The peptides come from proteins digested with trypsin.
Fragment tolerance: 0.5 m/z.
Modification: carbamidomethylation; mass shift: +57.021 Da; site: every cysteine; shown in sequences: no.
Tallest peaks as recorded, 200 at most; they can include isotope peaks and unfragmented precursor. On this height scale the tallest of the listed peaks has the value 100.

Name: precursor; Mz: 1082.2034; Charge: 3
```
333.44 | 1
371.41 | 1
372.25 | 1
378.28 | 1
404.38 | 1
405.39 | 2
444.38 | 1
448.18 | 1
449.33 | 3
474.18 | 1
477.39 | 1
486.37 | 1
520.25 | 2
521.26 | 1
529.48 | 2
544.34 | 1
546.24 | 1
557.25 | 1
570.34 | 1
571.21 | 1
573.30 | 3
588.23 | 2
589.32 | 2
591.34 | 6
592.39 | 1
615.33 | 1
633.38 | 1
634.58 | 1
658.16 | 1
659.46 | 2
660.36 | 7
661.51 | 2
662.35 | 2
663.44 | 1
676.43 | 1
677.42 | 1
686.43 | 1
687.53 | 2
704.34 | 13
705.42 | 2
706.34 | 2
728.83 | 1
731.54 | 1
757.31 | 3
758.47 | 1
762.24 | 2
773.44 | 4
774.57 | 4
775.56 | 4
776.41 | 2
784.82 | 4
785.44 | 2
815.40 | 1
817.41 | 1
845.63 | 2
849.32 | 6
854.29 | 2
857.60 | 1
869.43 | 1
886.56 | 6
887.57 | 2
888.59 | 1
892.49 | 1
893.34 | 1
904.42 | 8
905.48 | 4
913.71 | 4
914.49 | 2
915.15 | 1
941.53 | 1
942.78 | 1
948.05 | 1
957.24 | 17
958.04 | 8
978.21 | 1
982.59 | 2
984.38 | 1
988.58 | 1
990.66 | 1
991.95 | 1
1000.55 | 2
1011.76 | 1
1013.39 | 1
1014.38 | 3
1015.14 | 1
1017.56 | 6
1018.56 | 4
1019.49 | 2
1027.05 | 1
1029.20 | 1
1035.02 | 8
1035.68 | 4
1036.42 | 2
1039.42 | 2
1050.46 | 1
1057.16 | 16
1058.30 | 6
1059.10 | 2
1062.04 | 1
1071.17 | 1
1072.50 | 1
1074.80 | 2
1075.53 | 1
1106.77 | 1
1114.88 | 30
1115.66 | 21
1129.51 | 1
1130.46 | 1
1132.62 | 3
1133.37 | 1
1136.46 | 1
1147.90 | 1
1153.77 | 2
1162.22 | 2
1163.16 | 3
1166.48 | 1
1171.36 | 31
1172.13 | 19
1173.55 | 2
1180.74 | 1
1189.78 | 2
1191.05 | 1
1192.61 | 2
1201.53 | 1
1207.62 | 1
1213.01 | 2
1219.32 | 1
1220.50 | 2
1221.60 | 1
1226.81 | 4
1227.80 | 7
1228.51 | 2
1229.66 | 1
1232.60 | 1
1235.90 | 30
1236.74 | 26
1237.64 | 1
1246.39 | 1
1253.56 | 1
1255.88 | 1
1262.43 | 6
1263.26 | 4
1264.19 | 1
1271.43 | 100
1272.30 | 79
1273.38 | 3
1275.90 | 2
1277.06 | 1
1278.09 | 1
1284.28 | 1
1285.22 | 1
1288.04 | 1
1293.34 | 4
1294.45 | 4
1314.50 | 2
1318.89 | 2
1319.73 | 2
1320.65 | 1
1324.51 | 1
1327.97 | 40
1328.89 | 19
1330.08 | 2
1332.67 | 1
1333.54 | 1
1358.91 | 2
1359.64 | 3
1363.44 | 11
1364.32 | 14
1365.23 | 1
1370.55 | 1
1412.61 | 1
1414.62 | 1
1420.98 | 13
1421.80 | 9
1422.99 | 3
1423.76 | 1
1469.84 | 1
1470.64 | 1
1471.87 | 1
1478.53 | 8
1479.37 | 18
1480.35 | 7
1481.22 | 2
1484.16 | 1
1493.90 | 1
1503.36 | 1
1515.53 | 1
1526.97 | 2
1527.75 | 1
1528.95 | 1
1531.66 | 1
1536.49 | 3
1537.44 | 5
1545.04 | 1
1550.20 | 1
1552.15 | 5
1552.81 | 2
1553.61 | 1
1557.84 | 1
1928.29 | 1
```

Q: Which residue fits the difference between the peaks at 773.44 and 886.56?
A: With a residue mass of 113.08, leucine or isoleucine (L/I) matches the gap of 113.12.

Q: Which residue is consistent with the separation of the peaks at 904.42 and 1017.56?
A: The spacing of 113.14 matches leucine or isoleucine (L/I), whose residue mass is 113.08.

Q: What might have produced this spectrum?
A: AAFDDAIAELDSLSEESYKDSTLIMQLLR, 0.99

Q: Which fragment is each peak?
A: 529.48 [y4] | 573.30 [b6-H2O] | 591.34 [b6] | 592.39 [b6 iso1] | 659.46 [y11(2+)] | 660.36 [y5] | 661.51 [y5 iso1] | 704.34 [b7] | 705.42 [b7 iso1] | 757.31 [b8-H2O] | 758.47 [b8-H2O iso1] | 773.44 [y6] | 886.56 [y7] | 887.57 [y7 iso1] | 904.42 [b9] | 905.48 [b9 iso1] | 913.71 [y15(2+)] | 957.24 [y16(2+)] | 1017.56 [b10] | 1018.56 [b10 iso1] | 1035.02 [y27(3+)] | 1057.16 [y18(2+)] | 1114.88 [y19(2+)] | 1132.62 [b11] | 1171.36 [y20(2+)] | 1189.78 [y10] | 1235.90 [y21(2+)] | 1271.43 [y22(2+)] | 1293.34 [b24(2+)] | 1327.97 [y23(2+)] | 1358.91 [b25(2+)] | 1363.44 [y24(2+)] | 1420.98 [y25(2+)] | 1478.53 [y26(2+)] | 1479.37 [b27(2+)]

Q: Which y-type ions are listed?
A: y4, y5, y6, y7, y10, y11, y15, y16, y18, y19, y20, y21, y22, y23, y24, y25, y26 and y27.